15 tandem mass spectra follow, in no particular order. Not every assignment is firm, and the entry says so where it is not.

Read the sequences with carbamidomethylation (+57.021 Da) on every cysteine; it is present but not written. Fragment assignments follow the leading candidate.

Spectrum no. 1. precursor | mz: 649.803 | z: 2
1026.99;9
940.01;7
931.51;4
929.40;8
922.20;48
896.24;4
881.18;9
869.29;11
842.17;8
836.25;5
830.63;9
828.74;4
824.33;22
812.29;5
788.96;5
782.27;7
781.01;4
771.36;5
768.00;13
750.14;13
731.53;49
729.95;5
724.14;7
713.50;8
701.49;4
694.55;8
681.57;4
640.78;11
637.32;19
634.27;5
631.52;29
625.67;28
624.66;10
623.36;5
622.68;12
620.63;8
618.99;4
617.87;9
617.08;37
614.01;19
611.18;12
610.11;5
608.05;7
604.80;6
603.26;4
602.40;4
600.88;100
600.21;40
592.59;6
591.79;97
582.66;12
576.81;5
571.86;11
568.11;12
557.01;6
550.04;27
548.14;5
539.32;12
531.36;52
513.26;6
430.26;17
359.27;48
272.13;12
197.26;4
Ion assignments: 272.13 [y2]; 359.27 [y3]; 430.26 [y4]; 531.36 [y5]; 731.53 [y7]; 830.63 [y8]; 931.51 [y9]; 568.11 [b5]; 869.29 [b8]; 513.26 [y5-H2O]; 550.04 [b5-H2O]; 637.32 [b6-H2O]; 771.36 [b8-H3PO4]; 929.40 [b10-H3PO4]; 600.88 [parent-H3PO4^2]; 640.78 [parent-H2O^2]
Candidate sequences:
1. (+42.01)-S(+79.97)ASTVSITASPR: 0.50
2. (+42.01)-SAS(+79.97)TVSITASPR: 0.45

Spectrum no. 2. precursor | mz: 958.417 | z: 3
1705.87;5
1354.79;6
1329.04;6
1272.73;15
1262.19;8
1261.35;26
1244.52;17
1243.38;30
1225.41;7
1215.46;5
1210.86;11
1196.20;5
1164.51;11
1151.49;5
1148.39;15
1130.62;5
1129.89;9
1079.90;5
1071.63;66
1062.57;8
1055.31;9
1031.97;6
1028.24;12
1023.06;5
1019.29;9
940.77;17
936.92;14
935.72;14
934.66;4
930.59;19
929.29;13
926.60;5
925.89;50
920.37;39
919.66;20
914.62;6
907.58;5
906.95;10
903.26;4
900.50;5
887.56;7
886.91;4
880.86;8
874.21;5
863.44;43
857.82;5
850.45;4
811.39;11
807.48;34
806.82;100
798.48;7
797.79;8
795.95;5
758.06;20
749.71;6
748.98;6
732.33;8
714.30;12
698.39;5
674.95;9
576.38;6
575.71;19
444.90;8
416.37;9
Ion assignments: 416.37 [y4]; 698.39 [y6]; 811.39 [y7]; 575.71 [y10^2]; 674.95 [y12^2]; 806.82 [y14^2]; 863.44 [y15^2]; 906.95 [y16^2]; 935.72 [y17^2]; 1028.24 [y19^2]; 1071.63 [y20^2]; 1164.51 [y21^2]; 1272.73 [y23^2]; 444.90 [b4]; 732.33 [b6]; 1148.39 [b11]; 1261.35 [b12]; 1031.97 [b19^2]; 797.79 [y14-H2O^2]; 857.82 [y16-H3PO4^2]; 926.60 [y17-H2O^2]; 1062.57 [y20-H2O^2]; 929.29 [b8-H2O]; 1243.38 [b12-H2O]; 1129.89 [b21-H2O^2]; 714.30 [b14-H3PO4^2 or b6-H2O]; 758.06 [y14-H3PO4^2 or y13^2]; 925.89 [parent-H3PO4^3]; 1244.52 [b12-H2O 13C]; 1262.19 [b12 13C]
Candidate sequences:
1. NSQDTWSQGGSLPS(+79.97)PTPNQITT(+79.97)PTAK: 0.55
2. NSQDTWSQGGSLPS(+79.97)PTPNQIT(+79.97)TPTAK: 0.25
3. NSQDTWSQGGSLPSPT(+79.97)PNQITT(+79.97)PTAK: 0.10

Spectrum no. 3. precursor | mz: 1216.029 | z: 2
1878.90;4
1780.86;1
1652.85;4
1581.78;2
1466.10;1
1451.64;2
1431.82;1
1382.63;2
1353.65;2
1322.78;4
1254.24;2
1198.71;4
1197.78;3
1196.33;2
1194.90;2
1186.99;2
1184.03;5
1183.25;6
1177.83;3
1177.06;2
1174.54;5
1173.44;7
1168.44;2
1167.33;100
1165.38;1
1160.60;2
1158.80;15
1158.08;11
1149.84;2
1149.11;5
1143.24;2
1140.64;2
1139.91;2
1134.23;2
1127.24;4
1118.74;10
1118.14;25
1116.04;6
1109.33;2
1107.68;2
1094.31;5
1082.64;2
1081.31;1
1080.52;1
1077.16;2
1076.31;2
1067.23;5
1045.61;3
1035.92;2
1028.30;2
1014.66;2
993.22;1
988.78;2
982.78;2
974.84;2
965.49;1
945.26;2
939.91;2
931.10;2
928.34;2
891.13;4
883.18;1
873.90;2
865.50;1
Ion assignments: 1581.78 [y14]; 1652.85 [y15]; 1878.90 [y17]; 1116.04 [y20^2]; 1451.64 [y13-NH3]; 1780.86 [y17-H3PO4]; 891.13 [y17-H3PO4^2]; 1067.23 [y20-H3PO4^2]; 865.50 [b9-H3PO4]; 1160.60 [b11-H3PO4]; 1167.33 [parent-H3PO4^2]
Candidate sequences:
1. TVANS(+79.97)PEALQS(+79.97)PHSSESAFALK: 0.75
2. TVANS(+79.97)PEALQSPHSS(+79.97)ESAFALK: 0.05
3. TVANS(+79.97)PEALQSPHSSES(+79.97)AFALK: 0.05
4. TVANS(+79.97)PEALQSPHS(+79.97)SESAFALK: 0.05

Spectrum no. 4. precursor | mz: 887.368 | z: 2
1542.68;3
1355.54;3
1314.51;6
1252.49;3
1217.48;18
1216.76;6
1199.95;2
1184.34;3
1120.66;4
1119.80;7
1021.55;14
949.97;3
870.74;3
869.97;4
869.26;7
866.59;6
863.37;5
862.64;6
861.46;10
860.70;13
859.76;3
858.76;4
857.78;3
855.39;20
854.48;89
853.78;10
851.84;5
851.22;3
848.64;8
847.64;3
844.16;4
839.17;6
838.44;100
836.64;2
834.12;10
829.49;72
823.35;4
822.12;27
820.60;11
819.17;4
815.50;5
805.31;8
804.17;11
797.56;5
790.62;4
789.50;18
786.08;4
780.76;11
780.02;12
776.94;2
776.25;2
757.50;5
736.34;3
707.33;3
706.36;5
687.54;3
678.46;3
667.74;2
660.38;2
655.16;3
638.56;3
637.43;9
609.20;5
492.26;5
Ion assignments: 492.26 [y4]; 660.38 [y6]; 757.50 [y7]; 854.48 [y8]; 1021.55 [y9]; 1217.48 [y11]; 780.02 [y14^2]; 1542.68 [b15]; 1119.80 [y11-H3PO4]; 655.16 [b8-H3PO4]; 822.12 [b9-H3PO4]; 1184.34 [b13-H3PO4]; 838.44 [parent-H3PO4^2]; 855.39 [y8 13C]
Candidate sequences:
1. TGGSSS(+79.97)PVS(+79.97)PPPAM(+15.99)IGR: 0.40
2. TGGSS(+79.97)SPVS(+79.97)PPPAM(+15.99)IGR: 0.35
3. TGGS(+79.97)SSPVS(+79.97)PPPAM(+15.99)IGR: 0.15
4. T(+79.97)GGSSSPVS(+79.97)PPPAM(+15.99)IGR: 0.10

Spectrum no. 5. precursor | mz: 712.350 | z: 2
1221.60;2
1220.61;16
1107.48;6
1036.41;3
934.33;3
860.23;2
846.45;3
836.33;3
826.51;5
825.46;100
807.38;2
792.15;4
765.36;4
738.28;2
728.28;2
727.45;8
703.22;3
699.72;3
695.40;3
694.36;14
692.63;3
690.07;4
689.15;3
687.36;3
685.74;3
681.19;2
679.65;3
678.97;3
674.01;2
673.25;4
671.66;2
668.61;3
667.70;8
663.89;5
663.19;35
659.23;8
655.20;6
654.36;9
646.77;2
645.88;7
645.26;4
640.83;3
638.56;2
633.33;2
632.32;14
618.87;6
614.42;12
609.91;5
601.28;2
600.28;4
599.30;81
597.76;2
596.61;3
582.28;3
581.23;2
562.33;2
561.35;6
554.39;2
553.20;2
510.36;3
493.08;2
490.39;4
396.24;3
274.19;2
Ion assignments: 599.30 [y6]; 825.46 [y8]; 1036.41 [b9]; 1107.48 [b10]; 1220.61 [b11]; 667.70 [b12^2]; 614.42 [b6-H3PO4]; 727.45 [b7-H3PO4]; 694.36 [b6-H2O or y7-H2O]; 663.19 [parent-H3PO4^2]; 600.28 [y6 13C]; 728.28 [b7-H3PO4 13C]; 826.51 [y8 13C]; 1221.60 [b11 13C]
Candidate sequences:
1. STRSS(+79.97)LIPNALNA: 0.55
2. STRS(+79.97)SLIPNALNA: 0.20
3. S(+79.97)TRSSLIPNALNA: 0.10
4. ST(+79.97)RSSLIPNALNA: 0.05

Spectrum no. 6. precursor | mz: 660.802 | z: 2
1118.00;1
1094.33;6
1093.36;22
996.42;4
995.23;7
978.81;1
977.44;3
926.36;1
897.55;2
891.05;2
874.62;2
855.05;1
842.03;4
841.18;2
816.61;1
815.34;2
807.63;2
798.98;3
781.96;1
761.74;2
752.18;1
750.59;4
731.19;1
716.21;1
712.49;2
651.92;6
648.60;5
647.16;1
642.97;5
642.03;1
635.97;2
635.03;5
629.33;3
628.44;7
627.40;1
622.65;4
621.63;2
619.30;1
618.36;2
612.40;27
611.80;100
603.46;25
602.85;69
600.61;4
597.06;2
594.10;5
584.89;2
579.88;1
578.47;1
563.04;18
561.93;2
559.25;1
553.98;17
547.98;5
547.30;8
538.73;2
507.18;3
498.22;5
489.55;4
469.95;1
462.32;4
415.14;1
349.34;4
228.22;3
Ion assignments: 349.34 [y3]; 462.32 [y4]; 1093.36 [y9]; 547.30 [y9^2]; 228.22 [b2]; 618.36 [y6-H3PO4]; 507.18 [b5-H3PO4]; 874.62 [b8-H3PO4]; 611.80 [parent-H3PO4^2]; 651.92 [parent-H2O^2]; 1094.33 [y9 13C]
Candidate sequences:
1. KVPS(+79.97)LSS(+79.97)LSSR: 0.90
Modifications: phosphorylation on S4 and phosphorylation on S7 | Monoisotopic mass: 1319.5887 Da | Cleavages seen: 3 of 10

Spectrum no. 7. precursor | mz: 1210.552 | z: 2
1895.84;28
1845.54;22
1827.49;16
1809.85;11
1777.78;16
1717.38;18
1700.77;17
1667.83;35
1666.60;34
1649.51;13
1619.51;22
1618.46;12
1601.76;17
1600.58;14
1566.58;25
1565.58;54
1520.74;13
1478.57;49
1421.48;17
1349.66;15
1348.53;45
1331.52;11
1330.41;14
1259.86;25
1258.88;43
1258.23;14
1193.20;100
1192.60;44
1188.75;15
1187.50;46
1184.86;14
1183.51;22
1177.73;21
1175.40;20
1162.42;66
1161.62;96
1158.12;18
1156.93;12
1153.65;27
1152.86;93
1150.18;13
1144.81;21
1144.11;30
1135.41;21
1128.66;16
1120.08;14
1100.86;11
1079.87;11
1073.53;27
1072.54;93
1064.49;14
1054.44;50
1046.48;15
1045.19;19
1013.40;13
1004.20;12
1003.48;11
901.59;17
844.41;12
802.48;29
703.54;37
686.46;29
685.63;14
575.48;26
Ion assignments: 575.48 [y5]; 703.54 [y6]; 802.48 [y7]; 901.59 [y8]; 1072.54 [y10]; 1187.50 [y11]; 1258.88 [y12]; 1478.57 [y14]; 1565.58 [y15]; 1666.60 [y16]; 1348.53 [b12]; 1618.46 [b15]; 1777.78 [y17-NH3]; 1003.48 [y19-H3PO4^2]; 844.41 [b8-H3PO4]; 1064.49 [b10-H3PO4]; 1135.41 [b11-H3PO4]; 1330.41 [b12-H2O]; 1520.74 [b15-H3PO4]; 1600.58 [b15-H2O]; 1700.77 [b16-NH3]; 1421.48 [b14-H3PO4 or y13]; 1161.62 [parent-H3PO4^2]; 1073.53 [y10 13C]; 1259.86 [y12 13C]; 1331.52 [b12-H2O 13C]; 1349.66 [b12 13C]; 1566.58 [y15 13C]
Candidate sequences:
1. SQTQT(+79.97)QTSGYADGNVVQTIDVK: 0.45
2. SQT(+79.97)QTQTSGYADGNVVQTIDVK: 0.30
3. S(+79.97)QTQTQTSGYADGNVVQTIDVK: 0.20

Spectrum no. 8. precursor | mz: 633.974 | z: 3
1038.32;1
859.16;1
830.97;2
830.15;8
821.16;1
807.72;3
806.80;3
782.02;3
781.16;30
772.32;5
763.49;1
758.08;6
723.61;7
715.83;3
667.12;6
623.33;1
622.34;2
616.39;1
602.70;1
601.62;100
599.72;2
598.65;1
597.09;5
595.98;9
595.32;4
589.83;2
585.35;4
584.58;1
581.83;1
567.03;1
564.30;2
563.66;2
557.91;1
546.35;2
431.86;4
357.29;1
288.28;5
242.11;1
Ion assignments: 288.28 [y2]; 431.86 [y7^2]; 715.83 [y12^2]; 772.32 [y13^2]; 830.15 [y14^2]; 806.80 [b14^2]; 667.12 [y12-H3PO4^2]; 723.61 [y13-H3PO4^2]; 781.16 [y14-H3PO4^2]; 758.08 [b14-H3PO4^2]; 601.62 [parent-H3PO4^3]
Candidate sequences:
1. LKDLSAS(+79.97)QDSTKEELR: 0.60
2. LKDLS(+79.97)ASQDSTKEELR: 0.30

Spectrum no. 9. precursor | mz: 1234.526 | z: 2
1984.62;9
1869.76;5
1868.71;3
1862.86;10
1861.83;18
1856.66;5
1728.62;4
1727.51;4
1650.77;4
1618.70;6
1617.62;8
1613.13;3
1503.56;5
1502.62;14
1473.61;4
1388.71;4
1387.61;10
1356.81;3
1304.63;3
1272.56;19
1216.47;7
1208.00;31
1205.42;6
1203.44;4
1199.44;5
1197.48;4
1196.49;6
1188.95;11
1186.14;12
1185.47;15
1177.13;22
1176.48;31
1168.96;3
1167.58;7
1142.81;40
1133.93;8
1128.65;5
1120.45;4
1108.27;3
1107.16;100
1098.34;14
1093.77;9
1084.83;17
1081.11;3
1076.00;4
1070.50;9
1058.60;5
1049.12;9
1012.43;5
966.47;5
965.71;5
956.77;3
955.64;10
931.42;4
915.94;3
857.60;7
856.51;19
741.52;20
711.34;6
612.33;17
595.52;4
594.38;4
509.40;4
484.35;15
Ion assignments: 484.35 [y4]; 612.33 [y5]; 741.52 [y6]; 856.51 [y7]; 955.64 [y8]; 1070.50 [y9]; 1272.56 [y11]; 1387.61 [y12]; 1502.62 [y13]; 1617.62 [y14]; 1861.83 [y16]; 931.42 [y16^2]; 1107.16 [y19^2]; 1142.81 [y20^2]; 1196.49 [b11]; 1727.51 [b16]; 1856.66 [b17]; 1984.62 [b18]; 594.38 [y5-H2O]; 1167.58 [y10-H2O]; 1093.77 [y20-H3PO4^2]; 1168.96 [y21-H2O^2]; 509.40 [b6-H3PO4]; 1098.34 [b11-H3PO4]; 1185.47 [y10 or b12-H3PO4]; 857.60 [y7 13C]; 956.77 [y8 13C]; 1197.48 [b11 13C]; 1388.71 [y12 13C]; 1503.56 [y13 13C]; 1618.70 [y14 13C]; 1728.62 [b16 13C]; 1862.86 [y16 13C]
Candidate sequences:
1. LAAPSS(+79.97)PFDDDSDDVDEQPLVR: 0.95
2. LAAPS(+79.97)SPFDDDSDDVDEQPLVR: 0.05
Modifications: phosphorylation on S6 | Monoisotopic mass: 2467.0428 Da | Cleavages seen: 13 of 21

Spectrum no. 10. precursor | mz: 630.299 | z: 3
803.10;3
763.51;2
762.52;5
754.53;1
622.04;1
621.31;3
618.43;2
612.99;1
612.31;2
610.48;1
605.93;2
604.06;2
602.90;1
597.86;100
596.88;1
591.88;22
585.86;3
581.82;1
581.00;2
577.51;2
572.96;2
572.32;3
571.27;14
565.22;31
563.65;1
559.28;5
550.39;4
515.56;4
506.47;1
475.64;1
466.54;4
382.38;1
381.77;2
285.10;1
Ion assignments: 762.52 [y7]; 621.31 [y11^2]; 803.10 [y14^2]; 550.39 [b5-H3PO4]; 515.56 [b9-H3PO4^2]; 597.86 [parent-H3PO4^3]; 763.51 [y7 13C]
Candidate sequences:
1. RKPVS(+79.97)PSQS(+79.97)PTGFGKR: 0.75
2. RKPVS(+79.97)PS(+79.97)QSPTGFGKR: 0.10

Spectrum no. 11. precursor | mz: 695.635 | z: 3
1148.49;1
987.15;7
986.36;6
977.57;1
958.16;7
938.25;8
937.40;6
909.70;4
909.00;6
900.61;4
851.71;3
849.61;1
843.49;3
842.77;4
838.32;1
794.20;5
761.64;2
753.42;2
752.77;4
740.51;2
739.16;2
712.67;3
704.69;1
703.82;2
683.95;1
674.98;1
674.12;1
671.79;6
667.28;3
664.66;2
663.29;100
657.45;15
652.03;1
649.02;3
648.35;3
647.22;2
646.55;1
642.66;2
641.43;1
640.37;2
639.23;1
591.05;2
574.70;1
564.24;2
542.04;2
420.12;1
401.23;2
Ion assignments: 739.16 [y7]; 900.61 [y16^2]; 958.16 [y17^2]; 986.36 [y18^2]; 542.04 [y11-H3PO4^2]; 648.35 [y13-H3PO4^2]; 909.00 [y17-H3PO4^2]; 663.29 [parent-H3PO4^3]
Candidate sequences:
1. IGDDYQNVNEVVSHGSGS(+79.97)K: 0.45
2. IGDDYQNVNEVVSHGS(+79.97)GSK: 0.40
3. IGDDYQNVNEVVS(+79.97)HGSGSK: 0.15

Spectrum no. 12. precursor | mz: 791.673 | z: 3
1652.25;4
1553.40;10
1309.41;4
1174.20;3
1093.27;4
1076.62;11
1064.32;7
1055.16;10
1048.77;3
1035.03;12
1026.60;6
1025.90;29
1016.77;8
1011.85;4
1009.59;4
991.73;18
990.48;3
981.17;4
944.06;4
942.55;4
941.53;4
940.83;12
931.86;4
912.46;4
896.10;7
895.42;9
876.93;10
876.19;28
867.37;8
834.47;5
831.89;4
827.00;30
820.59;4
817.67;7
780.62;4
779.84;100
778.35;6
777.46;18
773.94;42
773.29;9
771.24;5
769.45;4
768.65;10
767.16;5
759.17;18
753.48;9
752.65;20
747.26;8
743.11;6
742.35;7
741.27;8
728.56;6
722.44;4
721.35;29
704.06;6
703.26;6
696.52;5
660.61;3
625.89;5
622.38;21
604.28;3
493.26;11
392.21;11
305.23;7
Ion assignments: 305.23 [y3]; 392.21 [y4]; 493.26 [y5]; 622.38 [y6]; 721.35 [y7]; 912.46 [b8]; 1309.41 [b11]; 777.46 [b13^2]; 827.00 [b14^2]; 876.19 [b15^2]; 940.83 [b16^2]; 991.73 [b17^2]; 1035.03 [b18^2]; 604.28 [y6-H2O]; 703.26 [y7-H2O]; 1055.16 [y19-H2O^2]; 895.42 [b8-NH3]; 867.37 [b15-H2O^2]; 942.55 [b17-H3PO4^2]; 1025.90 [b18-H2O^2]; 1076.62 [b19-H2O^2]; 768.65 [y15-H3PO4^2 or b13-H2O^2]; 759.17 [parent-H3PO4^3]; 722.44 [y7 13C]
Candidate sequences:
1. VFTYDNTAS(+79.97)ETDEVVETSTGK: 0.60
2. VFTYDNTASET(+79.97)DEVVETSTGK: 0.35
Protein: Zinc finger CCCH domain-containing protein 33 (ZFN1, Q8GXX7) | Residues: 349-369

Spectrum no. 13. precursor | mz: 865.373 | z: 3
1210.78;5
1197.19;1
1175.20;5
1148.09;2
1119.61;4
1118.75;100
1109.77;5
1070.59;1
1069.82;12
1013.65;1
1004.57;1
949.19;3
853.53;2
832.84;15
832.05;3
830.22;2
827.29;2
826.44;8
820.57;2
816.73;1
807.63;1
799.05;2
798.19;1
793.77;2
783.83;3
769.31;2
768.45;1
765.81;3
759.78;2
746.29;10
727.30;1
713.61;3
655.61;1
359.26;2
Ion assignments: 949.19 [y17^2]; 1118.75 [y20^2]; 1175.20 [y21^2]; 783.83 [y21^3]; 1210.78 [y22^2]; 359.26 [b4]; 826.44 [y7-H2O]; 746.29 [y7-H3PO4 or y20^3]; 1069.82 [y19^2 or y20-H3PO4^2]; 832.84 [parent-H3PO4^3]; 827.29 [y7-H2O 13C]
Candidate sequences:
1. SSALPIETEYSGEAGEEKS(+79.97)ESEGK: 0.30
2. SSALPIETEYSGEAGEEKSES(+79.97)EGK: 0.30
3. SSALPIET(+79.97)EYSGEAGEEKSESEGK: 0.10
4. SSALPIETEY(+79.97)SGEAGEEKSESEGK: 0.10

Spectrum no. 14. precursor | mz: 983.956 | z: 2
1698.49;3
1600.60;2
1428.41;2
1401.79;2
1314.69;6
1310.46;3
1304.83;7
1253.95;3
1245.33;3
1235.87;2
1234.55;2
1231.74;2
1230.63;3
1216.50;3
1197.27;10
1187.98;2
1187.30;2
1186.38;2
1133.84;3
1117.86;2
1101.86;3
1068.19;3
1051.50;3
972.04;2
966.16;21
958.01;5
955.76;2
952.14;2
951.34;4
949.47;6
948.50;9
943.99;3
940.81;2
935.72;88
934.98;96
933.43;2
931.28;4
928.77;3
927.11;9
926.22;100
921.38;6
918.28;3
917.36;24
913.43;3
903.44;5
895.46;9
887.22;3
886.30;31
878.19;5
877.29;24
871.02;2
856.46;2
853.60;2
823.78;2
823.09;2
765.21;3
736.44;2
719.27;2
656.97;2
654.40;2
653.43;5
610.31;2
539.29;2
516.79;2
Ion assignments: 539.29 [y5]; 653.43 [y6]; 948.50 [y9]; 1314.69 [b12]; 610.31 [b6-H3PO4]; 921.38 [b9-H3PO4]; 1216.50 [b12-H3PO4]; 934.98 [parent-H3PO4^2]; 654.40 [y6 13C]; 949.47 [y9 13C]
Candidate sequences:
1. RLSALS(+79.97)GSS(+79.97)PVVNFGTSK: 0.45
2. RLS(+79.97)ALSGSS(+79.97)PVVNFGTSK: 0.20
3. RLSALSGS(+79.97)S(+79.97)PVVNFGTSK: 0.15
4. RLSALS(+79.97)GS(+79.97)SPVVNFGTSK: 0.10

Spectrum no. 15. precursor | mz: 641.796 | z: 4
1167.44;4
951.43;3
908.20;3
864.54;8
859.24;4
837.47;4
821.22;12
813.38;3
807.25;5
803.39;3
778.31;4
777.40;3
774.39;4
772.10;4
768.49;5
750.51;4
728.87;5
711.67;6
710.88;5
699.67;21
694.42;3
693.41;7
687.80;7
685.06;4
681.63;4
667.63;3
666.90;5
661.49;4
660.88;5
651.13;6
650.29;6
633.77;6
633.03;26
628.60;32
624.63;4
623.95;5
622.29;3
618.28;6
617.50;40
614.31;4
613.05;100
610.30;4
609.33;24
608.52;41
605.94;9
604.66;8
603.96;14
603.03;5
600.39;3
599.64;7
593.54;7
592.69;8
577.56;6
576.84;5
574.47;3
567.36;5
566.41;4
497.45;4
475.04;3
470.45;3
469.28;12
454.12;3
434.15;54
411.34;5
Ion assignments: 650.29 [y13^2]; 434.15 [y13^3]; 777.40 [y15^2]; 864.54 [y17^2]; 605.94 [y18^3]; 699.67 [y21^3]; 469.28 [b4]; 566.41 [b5]; 750.51 [b7]; 837.47 [b8]; 803.39 [y9-H2O]; 1167.44 [b12-H3PO4]; 633.03 [b13-H3PO4^2]; 821.22 [y9 or y16^2]; 617.50 [parent-H3PO4^4]; 470.45 [b4 13C]
Candidate sequences:
1. KPQDPPSSSSSS(+79.97)PPRKPSGDGSSSK: 0.60
2. KPQDPPSSSSS(+79.97)SPPRKPSGDGSSSK: 0.20
3. KPQDPPSSSS(+79.97)SSPPRKPSGDGSSSK: 0.05
4. KPQDPPSSS(+79.97)SSSPPRKPSGDGSSSK: 0.05

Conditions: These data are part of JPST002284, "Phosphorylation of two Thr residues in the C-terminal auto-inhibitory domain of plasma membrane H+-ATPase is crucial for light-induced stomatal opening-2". Species: Arabidopsis thaliana. Guard cell protoplasts, TCA precipitation, urea lysis, reduction/alkylation, Lys-C/trypsin digestion, HAMMOC titania phosphopeptide enrichment, nanoLC C18 (80 min gradient), LTQ-Orbitrap DDA. Peptides were generated by digestion with trypsin. Acquisition was done on LTQ Orbitrap. Fragment tolerance: 0.5 m/z.